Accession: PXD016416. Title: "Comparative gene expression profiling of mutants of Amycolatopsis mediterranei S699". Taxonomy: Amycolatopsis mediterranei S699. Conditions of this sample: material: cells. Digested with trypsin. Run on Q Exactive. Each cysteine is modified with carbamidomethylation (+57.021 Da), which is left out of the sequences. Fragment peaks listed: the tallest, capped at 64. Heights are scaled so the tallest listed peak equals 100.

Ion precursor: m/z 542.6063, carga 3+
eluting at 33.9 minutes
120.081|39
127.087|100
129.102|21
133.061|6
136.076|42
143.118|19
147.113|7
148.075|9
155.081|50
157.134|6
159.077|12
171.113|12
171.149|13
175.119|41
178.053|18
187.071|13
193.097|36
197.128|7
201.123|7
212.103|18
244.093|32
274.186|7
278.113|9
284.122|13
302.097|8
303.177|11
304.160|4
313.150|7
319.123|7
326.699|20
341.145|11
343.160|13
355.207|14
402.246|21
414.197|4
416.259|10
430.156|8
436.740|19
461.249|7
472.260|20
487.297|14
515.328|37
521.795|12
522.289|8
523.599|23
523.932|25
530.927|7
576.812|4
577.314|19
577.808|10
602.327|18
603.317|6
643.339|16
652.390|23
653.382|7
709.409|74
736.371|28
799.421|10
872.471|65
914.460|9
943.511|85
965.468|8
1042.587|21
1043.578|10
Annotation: {"175.119": "y1 +R", "274.186": "y2 +V", "402.246": "y3 +Q", "515.328": "y4 +L", "652.390": "y5 +H", "326.699": "y5(2+)", "709.409": "y6 +G", "355.207": "y6(2+)", "872.471": "y7 +Y", "436.740": "y7(2+)", "943.511": "y8 +A", "472.260": "y8(2+)", "1042.587": "y9 +V", "521.795": "y9(2+)", "643.339": "y11(2+) +DQ", "736.371": "y13(2+) +GE", "523.599": "y14(3+) +P", "155.081": "b2 +GP", "212.103": "b3 +G", "341.145": "b4 +E", "577.314": "y10-NH3(2+)", "127.087": "a2", "313.150": "a4", "143.118": "int VA-CO", "159.077": "int GE-CO", "171.113": "int VA", "187.071": "int GE", "244.093": "int DQ", "284.122": "int PGE", "302.097": "int GED", "343.160": "int DQV", "414.197": "int DQVA", "430.156": "int GEDQ", "136.076": "imm. Y", "523.932": "y14(3+) 13C"}
First choice: GPGEDQVAYGHLQVR 99%
Calculated mass: 1624.7958 Da
Error: +0.8 ppm
Matched intensity: 74%
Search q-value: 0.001
Measured neutral mass: 1624.797 Da
Residues the ladder does not order: D5-Q6